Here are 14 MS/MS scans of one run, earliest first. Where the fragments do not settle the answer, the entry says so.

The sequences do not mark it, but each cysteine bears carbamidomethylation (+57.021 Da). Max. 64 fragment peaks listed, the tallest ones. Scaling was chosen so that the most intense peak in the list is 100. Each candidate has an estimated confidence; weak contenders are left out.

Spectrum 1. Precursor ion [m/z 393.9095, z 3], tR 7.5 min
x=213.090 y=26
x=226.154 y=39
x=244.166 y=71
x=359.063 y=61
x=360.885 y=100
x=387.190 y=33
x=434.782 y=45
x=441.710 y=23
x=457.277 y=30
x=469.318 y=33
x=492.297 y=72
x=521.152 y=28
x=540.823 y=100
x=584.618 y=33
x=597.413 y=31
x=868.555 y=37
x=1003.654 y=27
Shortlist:
1. VPDAK[Lactyl]KPKPK: good, 85%
2. none of these: speculative, 15%
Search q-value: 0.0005
Measured neutral mass: 1178.707 Da
Residues the ladder does not order: A4-K5, P7-K8, P9-K10
Peak annotations: 226.154 (y2-H2O); 244.166 (y2); 360.885 (y9+++); 434.782 (y7++); 469.318 (y4); 492.297 (y8++); 540.823 (y9++); 597.413 (y5); 868.555 (y7)

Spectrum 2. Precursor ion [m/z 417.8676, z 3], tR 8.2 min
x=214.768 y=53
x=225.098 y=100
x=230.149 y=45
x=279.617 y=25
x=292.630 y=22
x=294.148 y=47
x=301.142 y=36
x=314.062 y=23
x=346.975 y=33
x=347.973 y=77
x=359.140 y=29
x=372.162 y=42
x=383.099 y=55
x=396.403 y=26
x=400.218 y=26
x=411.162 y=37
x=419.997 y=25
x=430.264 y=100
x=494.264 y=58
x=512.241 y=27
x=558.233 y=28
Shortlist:
1. FSHADAQK[Lactyl]M[Oxidation]K with an M+1 precursor: tentative, 40%
2. none of these: tentative, 60%
Measured neutral mass: 1250.581 Da (M+1 peak)
Peak annotations: 230.149 (y2-CH4SO); 279.617 (b5++); 294.148 (y2); 372.162 (b3); 400.218 (internal AQK[Lactyl]); 411.162 (internal SHAD); 430.264 (y3-CH4SO); 494.264 (y3); 558.233 (b5)

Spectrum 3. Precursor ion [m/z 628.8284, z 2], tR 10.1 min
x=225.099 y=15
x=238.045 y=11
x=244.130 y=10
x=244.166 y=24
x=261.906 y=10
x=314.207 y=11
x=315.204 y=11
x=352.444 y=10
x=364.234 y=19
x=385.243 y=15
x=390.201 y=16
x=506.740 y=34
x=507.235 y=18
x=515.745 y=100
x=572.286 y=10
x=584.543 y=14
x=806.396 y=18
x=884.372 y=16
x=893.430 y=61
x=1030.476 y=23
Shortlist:
1. LLHSSK[Lactyl]EGADK: good, 85%
2. none of these: speculative, 15%
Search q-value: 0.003
Measured neutral mass: 1255.642 Da
Residues the ladder does not order: S5-E7, G8-K11
Peak annotations: 225.099 (internal HS); 244.130 (y2-H2O); 364.234 (b3); 390.201 (y4); 506.740 (y9-H2O++); 507.235 (y9-NH3++); 515.745 (y9++); 572.286 (y10++); 806.396 (y7); 893.430 (y8); 1030.476 (y9)

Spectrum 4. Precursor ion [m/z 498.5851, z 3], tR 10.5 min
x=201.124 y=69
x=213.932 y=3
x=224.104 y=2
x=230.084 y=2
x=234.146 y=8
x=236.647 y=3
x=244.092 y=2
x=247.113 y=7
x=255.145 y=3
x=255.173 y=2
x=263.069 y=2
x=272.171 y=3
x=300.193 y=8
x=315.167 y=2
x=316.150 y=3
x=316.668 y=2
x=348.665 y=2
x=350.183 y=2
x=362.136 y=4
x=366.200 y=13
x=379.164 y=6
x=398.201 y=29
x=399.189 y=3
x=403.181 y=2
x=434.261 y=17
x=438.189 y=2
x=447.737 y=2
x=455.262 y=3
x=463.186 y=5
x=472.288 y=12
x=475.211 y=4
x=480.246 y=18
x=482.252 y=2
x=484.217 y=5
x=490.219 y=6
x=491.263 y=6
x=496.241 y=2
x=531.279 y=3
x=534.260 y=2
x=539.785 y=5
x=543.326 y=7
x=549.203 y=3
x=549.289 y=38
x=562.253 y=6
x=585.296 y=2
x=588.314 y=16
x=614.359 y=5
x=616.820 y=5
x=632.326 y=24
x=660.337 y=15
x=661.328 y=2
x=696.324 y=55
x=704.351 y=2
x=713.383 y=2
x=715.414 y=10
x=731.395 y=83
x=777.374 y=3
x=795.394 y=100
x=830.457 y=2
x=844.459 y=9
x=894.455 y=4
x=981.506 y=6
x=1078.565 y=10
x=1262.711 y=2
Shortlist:
1. SSSGPPHETAAPK[Lactyl]R: fair, 75%
2. none of these: speculative, 25%
Measured neutral mass: 1492.733 Da
Peak annotations: 236.647 (y3++); 244.092 (b3-H2O); 272.171 (y4++); 455.262 (y3-NH3); 472.288 (y3); 482.252 (y8-H2O++); 491.263 (y8++); 531.279 (y9-NH3++); 539.785 (y9++); 543.326 (y4); 588.314 (y10++); 614.359 (y5); 616.820 (y11++); 660.337 (y12++); 715.414 (y6); 844.459 (y7); 981.506 (y8); 1078.565 (y9)

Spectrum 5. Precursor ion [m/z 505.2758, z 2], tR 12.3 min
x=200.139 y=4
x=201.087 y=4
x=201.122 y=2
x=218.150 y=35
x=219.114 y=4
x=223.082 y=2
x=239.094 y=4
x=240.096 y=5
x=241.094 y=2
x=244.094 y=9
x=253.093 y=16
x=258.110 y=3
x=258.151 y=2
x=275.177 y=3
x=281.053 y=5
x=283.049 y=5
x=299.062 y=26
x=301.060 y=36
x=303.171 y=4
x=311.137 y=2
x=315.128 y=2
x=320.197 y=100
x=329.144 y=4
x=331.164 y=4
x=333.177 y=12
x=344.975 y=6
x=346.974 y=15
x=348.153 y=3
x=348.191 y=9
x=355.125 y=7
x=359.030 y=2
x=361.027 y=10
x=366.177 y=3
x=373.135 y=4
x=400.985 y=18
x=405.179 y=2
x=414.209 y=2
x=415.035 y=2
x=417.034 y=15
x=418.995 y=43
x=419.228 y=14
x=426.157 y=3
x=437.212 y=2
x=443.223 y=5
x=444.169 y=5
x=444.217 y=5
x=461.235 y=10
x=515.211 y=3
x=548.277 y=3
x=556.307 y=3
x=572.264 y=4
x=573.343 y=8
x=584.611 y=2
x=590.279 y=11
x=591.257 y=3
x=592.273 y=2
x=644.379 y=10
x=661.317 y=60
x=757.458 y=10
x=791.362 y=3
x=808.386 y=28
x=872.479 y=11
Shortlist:
1. HDLAPTK[Lactyl]R: tentative, 40%
2. none of these: tentative, 60%
Measured neutral mass: 1008.537 Da
Peak annotations: 219.114 (b4++); 253.093 (b2); 366.177 (b3); 437.212 (b4); 556.307 (y4-NH3); 573.343 (y4); 644.379 (y5); 757.458 (y6); 872.479 (y7)

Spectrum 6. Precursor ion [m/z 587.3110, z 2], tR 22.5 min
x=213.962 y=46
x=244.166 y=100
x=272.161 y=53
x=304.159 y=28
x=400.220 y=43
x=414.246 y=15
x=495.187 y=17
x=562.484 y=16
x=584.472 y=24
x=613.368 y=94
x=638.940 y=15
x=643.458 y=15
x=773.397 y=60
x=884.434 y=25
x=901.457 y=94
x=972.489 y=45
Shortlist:
1. K[Lactyl]AQCPIVER with an M+1 precursor: good, 90%
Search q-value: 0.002
Measured neutral mass: 1172.607 Da (M+1 peak)
Residues the ladder does not order: P5-V7, E8-R9
Peak annotations: 244.166 (a2); 272.161 (b2); 304.159 (y2); 400.220 (b3); 613.368 (y5); 773.397 (y6); 884.434 (y7-NH3); 901.457 (y7); 972.489 (y8)

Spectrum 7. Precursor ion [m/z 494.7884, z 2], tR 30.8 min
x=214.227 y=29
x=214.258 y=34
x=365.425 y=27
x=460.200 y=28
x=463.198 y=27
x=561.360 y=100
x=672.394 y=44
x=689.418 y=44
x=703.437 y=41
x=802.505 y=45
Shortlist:
1. GELQTK[Lactyl]LK: speculative, 35%
2. GELQTKLK[Lactyl]: speculative, 5%
3. none of these: tentative, 60%
Too few site-determining ions to place the modification firmly.
Measured neutral mass: 987.562 Da
Peak annotations under the best match: 561.360 (y4); 672.394 (y5-NH3); 689.418 (y5); 802.505 (y6)

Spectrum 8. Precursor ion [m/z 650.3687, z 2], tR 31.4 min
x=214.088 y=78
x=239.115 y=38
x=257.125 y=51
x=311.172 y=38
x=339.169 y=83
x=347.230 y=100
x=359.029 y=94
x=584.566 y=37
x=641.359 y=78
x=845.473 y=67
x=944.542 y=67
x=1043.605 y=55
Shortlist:
1. QQVVLENAAK[Lactyl]K: speculative, 35%
2. QQVVLENAAKK[Lactyl]: speculative, 5%
3. none of these: tentative, 60%
Too few site-determining ions to place the modification firmly.
Measured neutral mass: 1298.723 Da
Peak annotations under the best match: 239.115 (b2-H2O); 257.125 (b2); 339.169 (b3-NH3); 347.230 (y2); 641.359 (precursor-H2O++); 845.473 (y7); 944.542 (y8); 1043.605 (y9)

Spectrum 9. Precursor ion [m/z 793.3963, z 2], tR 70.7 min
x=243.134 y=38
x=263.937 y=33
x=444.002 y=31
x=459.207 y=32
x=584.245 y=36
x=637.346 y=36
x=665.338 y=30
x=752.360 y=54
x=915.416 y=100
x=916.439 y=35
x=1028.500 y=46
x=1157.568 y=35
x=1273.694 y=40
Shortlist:
1. VSLEEIYSGCTK[Lactyl]K: speculative, 35%
2. none of these: fair, 65%
Measured neutral mass: 1584.778 Da
Peak annotations: 243.134 (internal LE); 459.207 (internal SLEE); 665.338 (y5); 752.360 (y6); 915.416 (y7); 1028.500 (y8); 1157.568 (y9)

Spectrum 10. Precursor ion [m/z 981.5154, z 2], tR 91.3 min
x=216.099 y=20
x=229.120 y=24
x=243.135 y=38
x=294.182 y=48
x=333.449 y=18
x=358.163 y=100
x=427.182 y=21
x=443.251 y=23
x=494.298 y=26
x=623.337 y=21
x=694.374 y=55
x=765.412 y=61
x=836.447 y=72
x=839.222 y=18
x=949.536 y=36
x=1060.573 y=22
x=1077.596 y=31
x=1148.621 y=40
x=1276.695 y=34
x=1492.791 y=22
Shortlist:
1. IEDLSQQAQLAAAEK[Lactyl]FK: good, 90%
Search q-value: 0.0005
Measured neutral mass: 1961.016 Da
Residues the ladder does not order: I1-E2, L4-Q6, F16-K17
Peak annotations: 216.099 (internal SQ); 229.120 (internal DL); 243.135 (b2); 294.182 (y2); 358.163 (b3); 494.298 (y3); 623.337 (y4); 694.374 (y5); 765.412 (y6); 836.447 (y7); 949.536 (y8); 1060.573 (y9-NH3); 1077.596 (y9); 1148.621 (y10); 1276.695 (y11)

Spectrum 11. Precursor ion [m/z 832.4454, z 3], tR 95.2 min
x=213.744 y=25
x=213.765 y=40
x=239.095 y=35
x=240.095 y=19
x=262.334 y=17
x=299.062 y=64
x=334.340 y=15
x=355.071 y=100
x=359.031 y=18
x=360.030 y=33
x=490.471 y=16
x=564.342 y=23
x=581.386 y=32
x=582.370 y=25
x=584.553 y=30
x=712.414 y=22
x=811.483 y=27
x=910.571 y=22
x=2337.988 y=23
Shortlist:
1. GGQQASSK[Lactyl]LGPQASSQVVMPPLVR with an M+1 precursor: tentative, 40%
2. none of these: tentative, 60%
Measured neutral mass: 2494.314 Da (M+1 peak)
Peak annotations: 564.342 (y5-NH3); 581.386 (y5); 712.414 (y6); 811.483 (y7); 910.571 (y8)

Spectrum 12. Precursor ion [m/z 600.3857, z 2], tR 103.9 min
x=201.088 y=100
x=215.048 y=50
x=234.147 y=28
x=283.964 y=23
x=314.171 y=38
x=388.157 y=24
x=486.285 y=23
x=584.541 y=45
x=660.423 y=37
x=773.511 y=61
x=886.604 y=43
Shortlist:
1. AELLLLK[Lactyl]LSK: good, 85%
2. none of these: speculative, 15%
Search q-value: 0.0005
Measured neutral mass: 1198.757 Da
Residues the ladder does not order: A1-E2, L6-L8, S9-K10
Peak annotations: 201.088 (b2); 234.147 (y2); 314.171 (b3); 660.423 (y5); 773.511 (y6); 886.604 (y7)

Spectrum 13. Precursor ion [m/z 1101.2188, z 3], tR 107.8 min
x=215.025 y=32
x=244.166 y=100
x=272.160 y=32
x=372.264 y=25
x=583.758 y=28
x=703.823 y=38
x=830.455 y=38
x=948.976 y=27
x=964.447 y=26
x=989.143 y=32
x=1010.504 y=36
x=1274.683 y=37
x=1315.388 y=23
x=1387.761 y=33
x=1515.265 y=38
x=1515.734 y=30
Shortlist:
1. K[Lactyl]APGFGGFGSSAVSGGSTAAM[Oxidation]ITETIIETDKPK with an M+1 precursor: tentative, 40%
2. none of these: tentative, 60%
Measured neutral mass: 3300.635 Da (M+1 peak)
Peak annotations: 244.166 (y2); 272.160 (b2); 372.264 (y3); 830.455 (y7); 1010.504 (y31+++); 1274.683 (y11); 1387.761 (y12); 1515.265 (y31++)

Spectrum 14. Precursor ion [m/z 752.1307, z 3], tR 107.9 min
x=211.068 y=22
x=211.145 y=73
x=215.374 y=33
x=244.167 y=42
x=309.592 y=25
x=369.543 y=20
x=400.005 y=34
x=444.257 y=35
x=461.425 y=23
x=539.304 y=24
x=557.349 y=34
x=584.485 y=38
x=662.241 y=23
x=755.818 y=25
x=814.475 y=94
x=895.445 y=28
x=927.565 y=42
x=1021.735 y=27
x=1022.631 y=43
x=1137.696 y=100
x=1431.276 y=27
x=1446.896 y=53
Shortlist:
1. LPPSLGNKPVLPLIGK[Lactyl]LPATR with an M+1 precursor: tentative, 40%
2. none of these: tentative, 60%
Measured neutral mass: 2253.370 Da (M+1 peak)
Peak annotations: 211.145 (b2); 444.257 (y4); 557.349 (y5); 814.475 (y7); 927.565 (y8); 1022.631 (y9-H2O); 1137.696 (y10); 1446.896 (y13)

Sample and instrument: Origin (species): Homo sapiens. HepG2 cell lysates were digested in solution with trypsin. Peptides were enriched with pan anti-Kla or pan anti-Kac antibody beads in NETN buffer, eluted with 0.1% TFA, and analysed label-free on a Q Exactive HF. Protease for the digest: trypsin. Instrument = Q Exactive HF; fragmentation = HCD.